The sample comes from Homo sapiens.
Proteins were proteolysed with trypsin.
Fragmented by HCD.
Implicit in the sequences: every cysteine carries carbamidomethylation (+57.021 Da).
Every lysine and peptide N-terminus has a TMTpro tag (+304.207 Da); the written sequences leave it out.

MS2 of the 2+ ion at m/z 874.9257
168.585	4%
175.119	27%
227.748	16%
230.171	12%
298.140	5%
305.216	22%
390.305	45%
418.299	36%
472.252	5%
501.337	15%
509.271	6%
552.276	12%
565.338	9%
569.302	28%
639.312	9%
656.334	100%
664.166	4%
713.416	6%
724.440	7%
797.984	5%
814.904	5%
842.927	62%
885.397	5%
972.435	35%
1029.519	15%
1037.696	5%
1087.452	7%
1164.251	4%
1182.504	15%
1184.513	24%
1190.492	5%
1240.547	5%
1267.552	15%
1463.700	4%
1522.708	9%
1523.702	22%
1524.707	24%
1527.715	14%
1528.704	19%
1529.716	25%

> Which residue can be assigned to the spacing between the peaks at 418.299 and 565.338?
They sit 147.039 apart, and that matches methionine (M) with oxidation (residue mass 147.035).

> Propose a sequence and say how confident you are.
IM[Oxidation]PDSNDSPPAER
Confidence: 99%

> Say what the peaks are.
* 656.334 = y6
* 842.927 = precursor-CH4SO²⁺
* 390.305 = a1
* 418.299 = b1
* 972.435 = y9
* 569.302 = y5
* 175.119 = y1
* 1184.513 = y11
* 305.216 = whole tag
* 501.337 = b2-CH4SO
* 1267.552 = y12-CH4SO
* 1029.519 = b7-CH4SO
* 552.276 = y5-NH3
* 639.312 = y6-NH3
* 565.338 = b2
* 1087.452 = y10
* 713.416 = b4-CH4SO
* 298.140 = int. PAE
* 885.397 = y8
* 472.252 = y4